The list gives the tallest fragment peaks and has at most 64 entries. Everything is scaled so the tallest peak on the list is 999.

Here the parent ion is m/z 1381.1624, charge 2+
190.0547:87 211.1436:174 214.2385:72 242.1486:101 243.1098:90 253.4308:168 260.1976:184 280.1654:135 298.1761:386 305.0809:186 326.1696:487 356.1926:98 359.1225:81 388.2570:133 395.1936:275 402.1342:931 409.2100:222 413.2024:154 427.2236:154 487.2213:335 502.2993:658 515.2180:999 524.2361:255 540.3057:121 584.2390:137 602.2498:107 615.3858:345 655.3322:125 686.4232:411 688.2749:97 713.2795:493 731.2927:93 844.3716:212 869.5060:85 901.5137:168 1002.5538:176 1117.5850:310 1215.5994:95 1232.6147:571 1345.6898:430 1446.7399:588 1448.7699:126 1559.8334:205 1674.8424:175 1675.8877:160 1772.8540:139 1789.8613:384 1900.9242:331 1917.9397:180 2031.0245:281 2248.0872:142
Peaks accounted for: 190.0547 -> b1; 211.1436 -> int. PL; 242.1486 -> int. LQ; 243.1098 -> int. NQ; 260.1976 -> y2; 280.1654 -> int. PLS-H2O; 298.1761 -> int. PLS; 305.0809 -> b2; 326.1696 -> int. DPL; 356.1926 -> int. LNQ; 359.1225 -> int. QDD; 388.2570 -> y3; 402.1342 -> b3; 413.2024 -> int. DPLS; 487.2213 -> a4; 502.2993 -> y4; 515.2180 -> b4; 540.3057 -> int. PLSEL; 584.2390 -> b5-H2O; 602.2498 -> b5; 615.3858 -> y5; 686.4232 -> y6; 713.2795 -> b6-H2O; 731.2927 -> b6; 844.3716 -> b7; 901.5137 -> y8; 1002.5538 -> y9; 1117.5850 -> y10; 1215.5994 -> y11-NH3; 1232.6147 -> y11; 1345.6898 -> y12; 1446.7399 -> y13; 1559.8334 -> y14; 1674.8424 -> y15; 1772.8540 -> y16-NH3; 1900.9242 -> y17-NH3; 1917.9397 -> y17; 2031.0245 -> y18
Top candidate: [Acetyl]-M[Oxidation]DPLSELQDDLTLDDTSQALNQLK, 0.99
Mods: acetylation on the N-terminus and oxidation on M1; Formula: C115H189N29O47S; Theoretical neutral mass: 2760.3011 Da; Precursor error: +3.3 ppm; Protein: Rho GTPase-activating protein 1 (Arhgap1, Q5FWK3); Residues: 1-24; Organism: Mus musculus; Neutral mass: 2760.310 Da; Residues the ladder does not order: Q8-D9, S17-Q18, L23-K24

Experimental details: This one is from Mus musculus. Protease: trypsin. Which instrument and fragmentation? Q Exactive Plus and HCD.